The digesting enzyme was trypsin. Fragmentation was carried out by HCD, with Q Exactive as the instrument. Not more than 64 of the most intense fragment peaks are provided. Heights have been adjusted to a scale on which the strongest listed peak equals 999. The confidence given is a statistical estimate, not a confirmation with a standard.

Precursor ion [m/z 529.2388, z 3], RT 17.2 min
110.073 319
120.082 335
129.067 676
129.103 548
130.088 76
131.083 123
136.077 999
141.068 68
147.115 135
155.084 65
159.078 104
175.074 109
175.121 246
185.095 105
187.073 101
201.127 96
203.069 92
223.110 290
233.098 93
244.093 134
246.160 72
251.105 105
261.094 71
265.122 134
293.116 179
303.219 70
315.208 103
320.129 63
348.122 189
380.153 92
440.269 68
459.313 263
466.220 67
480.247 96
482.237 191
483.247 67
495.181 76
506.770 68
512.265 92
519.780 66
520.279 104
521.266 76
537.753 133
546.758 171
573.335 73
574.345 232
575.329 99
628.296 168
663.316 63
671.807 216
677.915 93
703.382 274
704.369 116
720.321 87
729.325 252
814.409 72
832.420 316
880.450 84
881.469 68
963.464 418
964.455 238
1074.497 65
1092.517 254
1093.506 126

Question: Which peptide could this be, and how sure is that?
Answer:
1. GADSYEMEEDGVRK: very high, 99%

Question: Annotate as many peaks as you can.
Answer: 147.12 y1, 303.22 y2, 459.31 y4, 574.35 y5, 703.38 y6, 832.42 y7, 963.46 y8, 482.24 y8^2, 1092.52 y9, 546.76 y9^2, 628.30 y10^2, 671.81 y11^2, 729.33 y12^2, 129.07 b2, 244.09 b3, 129.10 y1-H2O, 130.09 y1-NH3, 814.41 y7-H2O, 1074.50 y9-H2O, 537.75 y9-H2O^2, 720.32 y12-H2O^2, 159.08 int AD-CO, 175.07 int DS-CO, 187.07 int AD, 203.07 int DS, 223.11 int SY-CO, 233.10 int EM-CO, 251.11 int SY, 261.09 int EM, 265.12 int YE-CO, 293.12 int YE, 495.18 int DSYE, 136.08 imm Y

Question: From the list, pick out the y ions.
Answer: y1, y2, y4, y5, y6, y7, y8, y9, y10, y11 and y12.

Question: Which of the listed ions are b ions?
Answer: b2 and b3.